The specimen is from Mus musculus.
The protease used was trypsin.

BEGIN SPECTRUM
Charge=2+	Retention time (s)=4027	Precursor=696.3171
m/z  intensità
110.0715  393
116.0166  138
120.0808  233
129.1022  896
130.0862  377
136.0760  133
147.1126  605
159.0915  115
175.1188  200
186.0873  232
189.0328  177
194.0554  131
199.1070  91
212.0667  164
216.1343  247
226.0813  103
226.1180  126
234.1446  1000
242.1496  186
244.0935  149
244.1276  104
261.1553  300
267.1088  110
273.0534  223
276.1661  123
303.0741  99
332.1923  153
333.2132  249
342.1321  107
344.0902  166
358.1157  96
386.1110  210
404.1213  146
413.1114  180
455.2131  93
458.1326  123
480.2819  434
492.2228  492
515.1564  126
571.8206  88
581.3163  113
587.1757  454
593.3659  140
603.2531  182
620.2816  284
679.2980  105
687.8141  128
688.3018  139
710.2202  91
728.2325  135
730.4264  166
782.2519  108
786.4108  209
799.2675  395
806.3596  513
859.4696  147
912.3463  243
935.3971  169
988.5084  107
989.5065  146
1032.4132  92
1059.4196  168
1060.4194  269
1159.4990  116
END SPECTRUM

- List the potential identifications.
  [Formyl]-C[Carbamidomethyl]NTEEHIFVSK
Match confidence: good, 90%

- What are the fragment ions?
  imm H 110.0715, imm F 120.0808, y1-H2O 129.1022, y1-NH3 130.0862, y1 147.1126, b1 189.0328, y2-H2O 216.1343, y2 234.1446, internal-EH 267.1088, b2 303.0741, y3 333.2132, b3-H2O 386.1110, b3 404.1213, y4 480.2819, b4-H2O 515.1564, y5 593.3659, y6 730.4264, b6 799.2675, y7 859.4696, b7 912.3463, y8 988.5084, b8 1059.4196

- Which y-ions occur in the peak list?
  y1, y2, y3, y4, y5, y6, y7 and y8.